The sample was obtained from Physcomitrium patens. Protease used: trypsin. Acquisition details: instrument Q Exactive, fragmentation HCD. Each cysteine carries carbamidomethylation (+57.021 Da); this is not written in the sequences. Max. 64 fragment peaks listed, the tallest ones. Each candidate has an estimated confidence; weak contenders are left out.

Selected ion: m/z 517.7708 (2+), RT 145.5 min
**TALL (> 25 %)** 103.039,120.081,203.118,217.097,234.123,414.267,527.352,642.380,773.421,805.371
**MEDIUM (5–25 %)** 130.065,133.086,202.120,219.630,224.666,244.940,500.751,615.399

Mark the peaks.
414.267 [y(4)], 527.352 [y(5) +L], 642.380 [y(6) +D], 773.421 [y(7) +M], 234.123 [a(2)], 120.081 [imm F]

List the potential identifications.
NFMDLPGIK - high, 99%

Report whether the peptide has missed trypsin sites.
Missed sites: 0.

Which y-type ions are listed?
y4, y5, y6 and y7.

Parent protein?
Ribulose bisphosphate carboxylase/oxygenase activase, chloroplastic (LOC112290569, A9RES5), residues 147 to 155.